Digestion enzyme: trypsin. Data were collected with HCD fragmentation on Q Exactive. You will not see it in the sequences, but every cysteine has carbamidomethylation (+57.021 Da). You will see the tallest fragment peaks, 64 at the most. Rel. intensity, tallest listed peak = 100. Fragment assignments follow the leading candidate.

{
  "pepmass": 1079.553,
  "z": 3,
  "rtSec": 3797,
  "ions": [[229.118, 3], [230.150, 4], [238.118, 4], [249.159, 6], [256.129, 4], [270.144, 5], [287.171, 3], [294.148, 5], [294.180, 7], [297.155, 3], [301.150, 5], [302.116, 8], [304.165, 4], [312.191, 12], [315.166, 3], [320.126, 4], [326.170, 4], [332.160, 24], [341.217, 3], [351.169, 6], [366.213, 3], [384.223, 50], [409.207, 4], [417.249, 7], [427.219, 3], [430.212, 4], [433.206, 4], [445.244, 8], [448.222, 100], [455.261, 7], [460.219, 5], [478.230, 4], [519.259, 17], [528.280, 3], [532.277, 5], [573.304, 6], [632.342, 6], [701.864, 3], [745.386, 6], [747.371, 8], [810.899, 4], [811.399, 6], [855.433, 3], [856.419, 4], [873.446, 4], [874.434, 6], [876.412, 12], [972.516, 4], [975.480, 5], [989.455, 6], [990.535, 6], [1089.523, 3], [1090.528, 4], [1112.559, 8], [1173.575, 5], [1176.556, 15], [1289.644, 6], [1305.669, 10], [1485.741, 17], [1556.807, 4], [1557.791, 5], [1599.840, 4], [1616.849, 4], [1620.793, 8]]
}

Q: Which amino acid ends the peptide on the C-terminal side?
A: That is lysine (K).

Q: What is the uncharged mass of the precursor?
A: A neutral mass of 3235.637 Da follows from (m/z − 1.00728) × 3.

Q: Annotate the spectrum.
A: 294.148 -> y2 +M(+15.99)K, 351.169 -> y3 +G, 448.222 -> y4 +P, 519.259 -> y5 +A, 632.342 -> y6 +L, 747.371 -> y7 +D, 876.412 -> y8 +E, 975.480 -> y9 +V, 1089.523 -> y10 +N, 1176.556 -> y11 +S, 1289.644 -> y12 +I, 1620.793 -> y15 +PAY, 810.899 -> y15²⁺, 478.230 -> b5, 1305.669 -> b13, 1616.849 -> b16 +PLT, 230.150 -> y2-CH4SO, 287.171 -> y3-CH4SO, 384.223 -> y4-CH4SO, 430.212 -> y4-H2O, 455.261 -> y5-CH4SO, 1112.559 -> y11-CH4SO, 460.219 -> b5-H2O, 573.304 -> b6-H2O, 873.446 -> b9-H2O, 874.434 -> b9-NH3, 972.516 -> b10-H2O, 229.118 -> internal-ID, 270.144 -> internal-TPA, 294.180 -> internal-PLT-H2O, 297.155 -> internal-LNS-H2O, 301.150 -> internal-NSV, 302.116 -> internal-PGM(+15.99), 312.191 -> internal-PLT, 315.166 -> internal-LNS, 326.170 -> internal-IDP, 332.160 -> internal-PAY, 341.217 -> internal-LLN, 427.219 -> internal-DPLT, 433.206 -> internal-TPAY, 445.244 -> internal-PAYI, 532.277 -> internal-PAYIS, 811.399 -> y15²⁺+i, 1090.528 -> y10+i

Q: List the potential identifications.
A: GYGSLLNSVVSIDPLTPAYISNVEDLAPGM(+15.99)K
ID confidence: 99%

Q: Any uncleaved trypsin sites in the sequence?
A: No, none.

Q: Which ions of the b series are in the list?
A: b5, b13 and b16.